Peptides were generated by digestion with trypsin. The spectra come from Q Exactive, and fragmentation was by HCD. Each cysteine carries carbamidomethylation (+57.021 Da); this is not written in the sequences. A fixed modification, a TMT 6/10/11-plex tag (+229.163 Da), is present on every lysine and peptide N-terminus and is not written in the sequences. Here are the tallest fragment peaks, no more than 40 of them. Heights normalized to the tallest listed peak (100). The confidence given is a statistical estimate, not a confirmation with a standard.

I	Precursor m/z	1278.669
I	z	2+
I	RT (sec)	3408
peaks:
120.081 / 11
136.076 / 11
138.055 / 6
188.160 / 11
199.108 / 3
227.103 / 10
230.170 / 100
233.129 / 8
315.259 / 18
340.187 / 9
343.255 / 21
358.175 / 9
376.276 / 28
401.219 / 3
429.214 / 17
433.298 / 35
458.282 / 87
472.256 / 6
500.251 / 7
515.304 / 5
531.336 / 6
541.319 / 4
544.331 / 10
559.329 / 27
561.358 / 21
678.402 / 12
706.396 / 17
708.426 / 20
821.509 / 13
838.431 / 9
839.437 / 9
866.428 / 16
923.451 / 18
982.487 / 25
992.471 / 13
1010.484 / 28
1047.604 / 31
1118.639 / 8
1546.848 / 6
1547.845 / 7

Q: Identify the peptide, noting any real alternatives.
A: {"LDTFCGSPPYAAPELFQGK": "near certain"}

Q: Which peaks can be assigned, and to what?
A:
120.081 immonium F
136.076 immonium Y
199.108 internal PE-28
227.103 internal PE
230.170 intact tag
315.259 a1
340.187 internal PEL
343.255 b1
358.175 internal PPY
376.276 y1
429.214 internal PPYA
433.298 y2
458.282 b2
500.251 internal PPYAA
531.336 a3
541.319 b3-18
544.331 y3-17
559.329 b3
561.358 y3
678.402 a4
706.396 b4
708.426 y4
821.509 y5
838.431 a5
839.437 a5 M+1
866.428 b5
923.451 b6
982.487 a7
992.471 b7-18
1010.484 b7
1047.604 y7
1118.639 y8
1546.848 y12
1547.845 y12 M+1

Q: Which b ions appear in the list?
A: b1, b2, b3, b4, b5, b6 and b7.

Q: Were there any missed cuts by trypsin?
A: It has none.

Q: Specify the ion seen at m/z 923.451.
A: For m/z 923.451, the assignment is b6: the first 6 residues (LDTFCG), charge 1+.

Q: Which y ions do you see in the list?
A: y1, y2, y3, y4, y5, y7, y8 and y12.